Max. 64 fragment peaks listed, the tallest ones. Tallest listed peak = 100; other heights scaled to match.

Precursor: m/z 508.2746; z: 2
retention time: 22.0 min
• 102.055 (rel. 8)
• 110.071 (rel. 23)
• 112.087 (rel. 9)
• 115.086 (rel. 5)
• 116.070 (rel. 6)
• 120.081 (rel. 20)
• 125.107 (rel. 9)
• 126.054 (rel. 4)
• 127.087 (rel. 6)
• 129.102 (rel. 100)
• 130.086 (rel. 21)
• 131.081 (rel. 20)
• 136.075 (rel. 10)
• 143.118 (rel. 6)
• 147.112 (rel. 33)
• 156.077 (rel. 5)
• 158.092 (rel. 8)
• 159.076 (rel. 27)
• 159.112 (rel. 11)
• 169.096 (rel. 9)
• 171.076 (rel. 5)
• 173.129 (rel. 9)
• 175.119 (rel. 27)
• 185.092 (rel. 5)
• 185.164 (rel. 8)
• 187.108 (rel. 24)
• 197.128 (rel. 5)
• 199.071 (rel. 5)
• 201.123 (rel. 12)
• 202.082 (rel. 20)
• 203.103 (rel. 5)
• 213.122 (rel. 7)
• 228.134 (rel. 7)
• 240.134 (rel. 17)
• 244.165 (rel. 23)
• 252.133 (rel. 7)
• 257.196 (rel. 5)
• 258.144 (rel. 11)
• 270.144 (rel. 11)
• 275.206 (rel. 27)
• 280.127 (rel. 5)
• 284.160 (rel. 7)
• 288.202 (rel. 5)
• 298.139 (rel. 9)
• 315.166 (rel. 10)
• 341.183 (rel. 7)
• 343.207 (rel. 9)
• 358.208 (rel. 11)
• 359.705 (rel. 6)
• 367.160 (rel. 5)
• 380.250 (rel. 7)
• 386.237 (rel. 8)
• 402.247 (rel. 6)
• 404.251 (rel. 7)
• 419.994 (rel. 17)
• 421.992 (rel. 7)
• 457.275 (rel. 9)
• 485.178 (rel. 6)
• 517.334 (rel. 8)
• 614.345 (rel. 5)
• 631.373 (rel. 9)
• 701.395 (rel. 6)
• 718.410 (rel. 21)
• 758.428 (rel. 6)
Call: (-17.03)-QSVSNLEKK
Estimated confidence: 99%
Modifications: cyclisation to pyroglutamate on the N-terminus
Theoretical neutral mass: 1014.5346 Da
Explained intensity: 40%
Backbone bonds with an ion: 7 of 8
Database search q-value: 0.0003
Ions assigned: 129.102 y1-H2O, 147.112 y1, 275.206 y2, 130.086 y1-NH3, 718.410 y6, 270.144 a3, 315.166 SNL internal, 631.373 y5, 298.139 b3, 386.237 y3-H2O, 102.055 imm. E, 517.334 y4, 404.251 y3, 359.705 y6²⁺, 199.071 b2, 280.127 b3-H2O, 257.196 y2-H2O, 171.076 a2, 614.345 y5-NH3, 367.160 b4-H2O

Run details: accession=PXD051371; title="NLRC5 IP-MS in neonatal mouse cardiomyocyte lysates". The sample analysed here came from Mus musculus. Protease: trypsin. Recorded with HCD fragmentation (instrument: Q Exactive HF).